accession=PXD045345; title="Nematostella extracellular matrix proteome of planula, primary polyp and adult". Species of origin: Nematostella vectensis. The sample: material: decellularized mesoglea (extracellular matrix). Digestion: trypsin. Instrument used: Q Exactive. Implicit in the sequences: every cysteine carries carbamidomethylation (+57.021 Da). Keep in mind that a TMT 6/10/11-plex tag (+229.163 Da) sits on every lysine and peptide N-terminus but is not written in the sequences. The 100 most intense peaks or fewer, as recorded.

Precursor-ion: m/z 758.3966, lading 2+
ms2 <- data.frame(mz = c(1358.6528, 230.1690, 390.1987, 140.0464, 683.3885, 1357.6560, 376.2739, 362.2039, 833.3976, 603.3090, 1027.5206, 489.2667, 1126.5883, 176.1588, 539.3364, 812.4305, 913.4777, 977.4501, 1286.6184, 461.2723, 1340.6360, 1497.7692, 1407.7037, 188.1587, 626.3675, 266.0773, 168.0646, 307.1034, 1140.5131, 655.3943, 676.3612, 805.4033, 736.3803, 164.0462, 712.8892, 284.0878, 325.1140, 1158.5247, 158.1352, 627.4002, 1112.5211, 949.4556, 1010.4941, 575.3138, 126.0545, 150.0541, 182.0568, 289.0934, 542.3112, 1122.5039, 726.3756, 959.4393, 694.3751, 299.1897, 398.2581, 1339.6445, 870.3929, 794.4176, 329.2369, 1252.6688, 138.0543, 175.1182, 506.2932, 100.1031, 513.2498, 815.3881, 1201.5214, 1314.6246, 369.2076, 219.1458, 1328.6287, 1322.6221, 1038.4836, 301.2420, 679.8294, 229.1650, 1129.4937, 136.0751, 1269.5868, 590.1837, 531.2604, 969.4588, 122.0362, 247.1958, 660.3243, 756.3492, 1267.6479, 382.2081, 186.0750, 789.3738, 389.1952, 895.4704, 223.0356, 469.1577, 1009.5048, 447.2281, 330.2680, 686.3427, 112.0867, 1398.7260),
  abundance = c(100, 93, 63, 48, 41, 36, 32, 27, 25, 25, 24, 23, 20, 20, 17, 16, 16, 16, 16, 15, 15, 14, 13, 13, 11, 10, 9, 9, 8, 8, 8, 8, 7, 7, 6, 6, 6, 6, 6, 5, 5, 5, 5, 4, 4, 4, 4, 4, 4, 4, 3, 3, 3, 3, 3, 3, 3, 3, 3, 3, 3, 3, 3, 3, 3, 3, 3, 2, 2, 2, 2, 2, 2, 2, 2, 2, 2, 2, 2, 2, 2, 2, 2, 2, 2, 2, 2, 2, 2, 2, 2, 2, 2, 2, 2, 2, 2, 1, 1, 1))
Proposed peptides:
1. CVNTEGSYK, 0.99
Formula: C59[13C]8H108N14[15N]2O21S
Calculated monoisotopic mass: 1514.7805 Da
Matched intensity: 52%
Backbone bonds with an ion: 8 of 8
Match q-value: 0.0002
Species: Nematostella vectensis
Labelled peaks: 136.0751: immonium Y; 230.1690: whole tag; 362.2039: a1+; 376.2739: y1+; 390.1987: b1+; 461.2723: a2+; 489.2667: b2+; 539.3364: y2+; 575.3138: a3+; 603.3090: b3+; 626.3675: y3+; 683.3885: y4+; 686.3427: b4-H2O+; 794.4176: y5-H2O+; 805.4033: a5+; 812.4305: y5+; 815.3881: b5-H2O+; 833.3976: b5+; 895.4704: y6-H2O+; 913.4777: y6+; 949.4556: a7+; 959.4393: b7-H2O+; 977.4501: b7+; 1009.5048: y7-H2O+; 1010.4941: y7-NH3+; 1027.5206: y7+; 1112.5211: a8+; 1122.5039: b8-H2O+; 1126.5883: y8+; 1140.5131: b8+